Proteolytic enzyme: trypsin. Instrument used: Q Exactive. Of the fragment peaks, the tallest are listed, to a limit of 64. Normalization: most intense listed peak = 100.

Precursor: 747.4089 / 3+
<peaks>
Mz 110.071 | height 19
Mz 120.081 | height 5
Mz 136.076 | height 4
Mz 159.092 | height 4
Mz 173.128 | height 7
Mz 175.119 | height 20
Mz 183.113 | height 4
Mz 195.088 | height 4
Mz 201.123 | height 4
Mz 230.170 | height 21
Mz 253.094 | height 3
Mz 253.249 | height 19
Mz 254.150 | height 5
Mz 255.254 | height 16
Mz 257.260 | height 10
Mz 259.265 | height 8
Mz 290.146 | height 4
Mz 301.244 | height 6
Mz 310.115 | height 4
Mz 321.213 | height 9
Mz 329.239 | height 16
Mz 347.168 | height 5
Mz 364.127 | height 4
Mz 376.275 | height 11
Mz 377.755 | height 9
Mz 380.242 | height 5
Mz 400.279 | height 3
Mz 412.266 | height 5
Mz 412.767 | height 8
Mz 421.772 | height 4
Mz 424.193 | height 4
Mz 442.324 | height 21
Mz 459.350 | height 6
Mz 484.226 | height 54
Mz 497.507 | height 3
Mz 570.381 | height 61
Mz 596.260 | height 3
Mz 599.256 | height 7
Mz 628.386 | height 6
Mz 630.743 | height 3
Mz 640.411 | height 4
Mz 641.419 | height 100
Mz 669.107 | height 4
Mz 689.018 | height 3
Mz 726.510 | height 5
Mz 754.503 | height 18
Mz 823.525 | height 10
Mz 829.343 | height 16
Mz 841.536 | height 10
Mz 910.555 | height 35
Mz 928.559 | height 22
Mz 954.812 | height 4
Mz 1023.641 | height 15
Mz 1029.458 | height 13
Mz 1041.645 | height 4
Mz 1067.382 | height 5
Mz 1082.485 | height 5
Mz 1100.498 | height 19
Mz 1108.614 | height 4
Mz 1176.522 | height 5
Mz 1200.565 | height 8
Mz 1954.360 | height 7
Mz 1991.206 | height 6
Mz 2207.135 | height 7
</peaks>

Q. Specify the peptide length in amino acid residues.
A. It contains 19 residues.

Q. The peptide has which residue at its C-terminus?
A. That is arginine (R).

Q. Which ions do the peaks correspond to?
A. 110.071 [imm H], 173.128 [internal-LS-28], 175.119 [y1], 183.113 [internal-LS-18], 195.088 [internal-HG], 201.123 [internal-LS], 230.170 [tag ion], 253.094 [internal-DH], 290.146 [y2], 301.244 [a1], 310.115 [internal-DHG], 329.239 [b1], 347.168 [y3], 442.324 [b2], 484.226 [y4], 570.381 [b3], 599.256 [y5], 641.419 [b4], 726.510 [a5], 754.503 [b5], 823.525 [b6-18], 829.343 [y7], 841.536 [b6], 910.555 [b7-18], 928.559 [b7], 1023.641 [b8-18], 1029.458 [y9], 1041.645 [b8], 1082.485 [y10-18], 1100.498 [y10]

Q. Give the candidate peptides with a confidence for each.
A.
  (tmt)-VLQALSSLVASLTEDHGDR (prob. 0.99)

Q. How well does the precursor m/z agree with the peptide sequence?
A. The computed m/z is 747.4076; the error is therefore +1.7 ppm.

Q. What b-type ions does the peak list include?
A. b1, b2, b3, b4, b5, b6, b7 and b8.

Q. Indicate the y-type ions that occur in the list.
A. y1, y2, y3, y4, y5, y7, y9 and y10.